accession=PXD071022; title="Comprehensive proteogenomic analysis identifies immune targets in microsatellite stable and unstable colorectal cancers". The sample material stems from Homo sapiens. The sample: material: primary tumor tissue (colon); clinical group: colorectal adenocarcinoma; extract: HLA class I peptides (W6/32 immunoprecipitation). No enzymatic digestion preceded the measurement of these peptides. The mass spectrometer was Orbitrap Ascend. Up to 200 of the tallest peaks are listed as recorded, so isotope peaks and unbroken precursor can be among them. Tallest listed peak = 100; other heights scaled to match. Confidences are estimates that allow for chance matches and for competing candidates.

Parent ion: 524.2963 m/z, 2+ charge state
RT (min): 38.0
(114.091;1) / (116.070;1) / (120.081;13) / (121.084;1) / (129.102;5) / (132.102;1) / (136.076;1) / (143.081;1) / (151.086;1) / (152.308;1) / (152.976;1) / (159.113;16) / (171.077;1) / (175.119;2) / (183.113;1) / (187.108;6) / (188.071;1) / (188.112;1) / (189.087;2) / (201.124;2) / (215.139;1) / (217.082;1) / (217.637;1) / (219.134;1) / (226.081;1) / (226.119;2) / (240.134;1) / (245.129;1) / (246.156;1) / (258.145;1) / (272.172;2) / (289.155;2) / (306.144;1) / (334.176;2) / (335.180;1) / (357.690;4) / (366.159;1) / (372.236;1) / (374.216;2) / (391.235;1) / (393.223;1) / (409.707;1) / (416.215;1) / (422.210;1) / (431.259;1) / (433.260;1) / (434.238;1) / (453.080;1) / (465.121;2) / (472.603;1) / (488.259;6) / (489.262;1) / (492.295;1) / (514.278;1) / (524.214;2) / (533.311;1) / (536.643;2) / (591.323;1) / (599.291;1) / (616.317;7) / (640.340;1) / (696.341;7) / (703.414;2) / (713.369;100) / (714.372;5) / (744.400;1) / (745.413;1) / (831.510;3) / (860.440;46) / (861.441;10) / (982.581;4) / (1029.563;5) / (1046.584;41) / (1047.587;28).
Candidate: SEKAVVKTW
Confidence: 90%
Next best: none close
Modifications: none; Molecular formula: C48H78N12O14; Calculated mass: 1046.5760 Da; Error: +1.9 ppm; Intensity explained: 11%; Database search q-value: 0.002; From protein: Tumor necrosis factor receptor superfamily member EDAR (EDAR, Q9UNE0)
Ion assignments:
- a2, 189.087
- b2, 217.082
- b5²⁺, 258.145
- y2, 306.144
- b4, 416.215
- y3, 434.238
- y4, 533.311
- y6, 703.414
- y7, 831.510
- prec, 1047.587